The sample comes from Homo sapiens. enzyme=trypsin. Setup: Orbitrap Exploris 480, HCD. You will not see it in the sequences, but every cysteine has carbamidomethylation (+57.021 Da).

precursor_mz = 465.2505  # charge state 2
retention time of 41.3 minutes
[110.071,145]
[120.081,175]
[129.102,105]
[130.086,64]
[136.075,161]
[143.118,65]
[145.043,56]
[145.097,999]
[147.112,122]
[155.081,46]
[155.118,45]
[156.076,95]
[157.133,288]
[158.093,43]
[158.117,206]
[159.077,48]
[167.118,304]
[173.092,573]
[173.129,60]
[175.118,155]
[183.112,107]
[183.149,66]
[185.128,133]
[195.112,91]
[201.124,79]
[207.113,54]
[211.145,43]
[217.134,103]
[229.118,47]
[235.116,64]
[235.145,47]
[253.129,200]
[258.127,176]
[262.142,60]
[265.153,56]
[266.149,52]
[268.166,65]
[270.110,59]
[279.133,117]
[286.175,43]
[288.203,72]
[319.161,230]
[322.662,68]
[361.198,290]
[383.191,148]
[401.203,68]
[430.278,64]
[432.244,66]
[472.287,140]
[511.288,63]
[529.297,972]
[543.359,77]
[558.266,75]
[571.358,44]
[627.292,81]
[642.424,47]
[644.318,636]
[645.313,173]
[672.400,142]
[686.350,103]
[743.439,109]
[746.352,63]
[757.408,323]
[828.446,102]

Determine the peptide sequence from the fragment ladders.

With a charge of 2+, the precursor at m/z 465.2505 amounts to 928.486 Da as a neutral molecule.

For the y series, read from the C-terminus and start from water plus a proton (19.018):
y1 147.112: +128.094 = K
y2 262.142: +115.030 = D
y3 319.161: +57.019 = G
y4 432.244: +113.083 = L/I
y5 529.297: +97.053 = P
y6 644.318: +115.021 = D
y7 757.408: +113.090 = L/I
y8 828.446: +71.038 = A
Mass difference, last y ion to MH+: 101.05 = T

Beginning at a proton (1.007), read the b ions from the N-terminus:
b2 173.092: +172.085 = a gap that may be A + T (this step gives no order)
b3 286.175: +113.083 = L/I
b4 401.203: +115.028 = D

The matched peptide is TALDPLGDK, calculated mass 928.487 Da. Caveat: nothing in these steps tells L from I.

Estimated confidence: firm, 99%
Labelled peaks: y1-H2O at 129.102, y1-NH3 at 130.086, a2 at 145.097, y1 at 147.112, b2-H2O at 155.081, int AL-CO at 157.133, b2 at 173.092, int PL-CO at 183.149, int AL at 185.128, int LD-CO at 201.124, int PL at 211.145, int LD at 229.118, y2 at 262.142, y5 2+ at 265.153, b3-H2O at 268.166, b3 at 286.175, y3 at 319.161, y6 2+ at 322.662, b4-H2O at 383.191, b4 at 401.203, y4 at 432.244, y5-H2O at 511.288, y5 at 529.297, y6-NH3 at 627.292, y6 at 644.318, y7 at 757.408, y8 at 828.446